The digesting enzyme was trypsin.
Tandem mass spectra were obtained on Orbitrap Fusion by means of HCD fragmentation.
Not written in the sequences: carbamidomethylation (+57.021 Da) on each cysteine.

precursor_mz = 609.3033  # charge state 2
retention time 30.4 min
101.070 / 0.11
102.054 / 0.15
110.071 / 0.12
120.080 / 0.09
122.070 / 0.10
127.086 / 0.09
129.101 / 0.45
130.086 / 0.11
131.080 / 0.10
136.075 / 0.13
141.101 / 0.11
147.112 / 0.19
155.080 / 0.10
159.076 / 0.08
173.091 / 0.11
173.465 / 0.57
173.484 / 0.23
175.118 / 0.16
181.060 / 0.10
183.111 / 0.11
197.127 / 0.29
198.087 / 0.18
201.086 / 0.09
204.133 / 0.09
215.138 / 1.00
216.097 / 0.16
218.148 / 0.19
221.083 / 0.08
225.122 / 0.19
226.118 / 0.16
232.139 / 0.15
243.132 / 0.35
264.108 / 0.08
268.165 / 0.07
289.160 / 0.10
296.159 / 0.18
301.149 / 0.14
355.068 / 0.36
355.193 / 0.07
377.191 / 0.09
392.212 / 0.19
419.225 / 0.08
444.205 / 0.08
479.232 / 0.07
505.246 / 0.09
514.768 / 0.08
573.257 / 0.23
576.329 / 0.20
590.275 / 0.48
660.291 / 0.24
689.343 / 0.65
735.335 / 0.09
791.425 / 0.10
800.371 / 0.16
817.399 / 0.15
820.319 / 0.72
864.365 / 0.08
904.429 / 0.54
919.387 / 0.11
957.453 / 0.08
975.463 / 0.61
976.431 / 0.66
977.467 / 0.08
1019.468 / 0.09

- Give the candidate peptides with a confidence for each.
  1. ELASQVNEEAK: 99%

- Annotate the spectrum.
  215.138	a2
689.343	y6
975.463	y9
904.429	y8
590.275	y5
129.101	y1-H2O
243.132	b2
225.122	b2-H2O
147.112	y1
218.148	y2
296.159	b3-H2O
198.087	SQ-H2O internal
800.371	y7-NH3
216.097	SQ internal
817.399	y7
102.054	a1
130.086	y1-NH3
101.070	imm Q
173.091	EA-CO internal
131.080	AS-CO internal
201.086	EA internal
159.076	AS internal
444.205	y8-NH3(2+)
957.453	y9-H2O
479.232	y9-H2O(2+)
Likely also present: GSVGVCSPEDGR, 2+, precursor 610.27. Ions: y1 175.118, y2 232.139, b4 301.149, y5 573.257, y6 660.291, y7 820.319, y8 919.387